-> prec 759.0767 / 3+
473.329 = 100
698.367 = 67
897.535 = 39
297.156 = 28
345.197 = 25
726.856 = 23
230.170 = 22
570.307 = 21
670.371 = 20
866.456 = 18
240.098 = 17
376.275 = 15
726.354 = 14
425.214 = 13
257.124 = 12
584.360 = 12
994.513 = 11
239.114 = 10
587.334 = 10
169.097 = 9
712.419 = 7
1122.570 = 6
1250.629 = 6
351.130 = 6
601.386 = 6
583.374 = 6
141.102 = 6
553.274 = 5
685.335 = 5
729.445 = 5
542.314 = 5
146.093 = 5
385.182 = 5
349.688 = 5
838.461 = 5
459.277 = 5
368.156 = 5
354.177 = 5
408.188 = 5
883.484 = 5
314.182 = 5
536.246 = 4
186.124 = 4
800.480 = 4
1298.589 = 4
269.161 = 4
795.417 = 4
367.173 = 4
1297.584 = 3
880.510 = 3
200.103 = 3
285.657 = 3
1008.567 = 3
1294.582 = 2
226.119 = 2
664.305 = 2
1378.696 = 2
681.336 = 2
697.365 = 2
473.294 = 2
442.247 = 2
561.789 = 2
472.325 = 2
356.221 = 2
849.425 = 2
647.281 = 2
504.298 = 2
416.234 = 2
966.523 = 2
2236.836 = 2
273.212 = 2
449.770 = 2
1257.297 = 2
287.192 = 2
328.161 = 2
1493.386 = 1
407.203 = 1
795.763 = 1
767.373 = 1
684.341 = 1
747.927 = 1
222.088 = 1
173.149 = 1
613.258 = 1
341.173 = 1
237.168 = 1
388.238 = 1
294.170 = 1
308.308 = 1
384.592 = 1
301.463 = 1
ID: (tmt)-DPQQPAQQQQPAQQPK(tmt)
Confidence: very high, 99%
Modifications: a TMT 6/10/11-plex tag on the N-terminus and a TMT 6/10/11-plex tag on K16
Chemical formula: C92[13C]8H161N27[15N]2O31
Mass error: -1.7 ppm
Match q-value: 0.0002
From protein: Cyclin-K (CCNK, O75909)
Position in protein: 306-321
Taxon: Homo sapiens
Measured neutral mass: 2274.208 Da
Order not shown by the fragments: none
Interpreted peaks:
* 141.102 = int(PA-CO)
* 169.097 = int(PA)
* 200.103 = int(AQ)
* 226.119 = int(PQ)
* 230.170 = cleaved tag
* 237.168 = y2²⁺
* 257.124 = int(QQ)
* 297.156 = int(QPA)
* 328.161 = int(AQQ)
* 345.197 = b1
* 354.177 = int(PQQ)
* 376.275 = y1
* 385.182 = int(QQQ)
* 425.214 = int(QQPA)
* 442.247 = b2
* 473.329 = y2
* 542.314 = a3
* 553.274 = int(PAQQQ)
* 570.307 = b3
* 583.374 = y3-H2O
* 584.360 = y3-NH3
* 601.386 = y3
* 670.371 = a4
* 681.336 = b4-NH3
* 698.367 = b4
* 712.419 = y4-NH3
* 729.445 = y4
* 795.417 = b5
* 800.480 = y5
* 838.461 = a6
* 849.425 = b6-NH3
* 866.456 = b6
* 880.510 = y6-NH3
* 897.535 = y6
* 966.523 = a7
* 994.513 = b7
* 1008.567 = y7-NH3
* 1122.570 = b8
* 1250.629 = b9
* 1378.696 = b10

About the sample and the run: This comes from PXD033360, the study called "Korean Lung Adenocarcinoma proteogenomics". The origin of the sample is Homo sapiens. Recorded for this sample: material: lung tissue; clinical group: never-smoker lung adenocarcinoma without EGFR or ALK alteration; extract: tryptic peptides, high-pH reversed-phase fraction, global proteome; fraction: 24. Enzyme: trypsin. These are HCD spectra acquired on Q Exactive.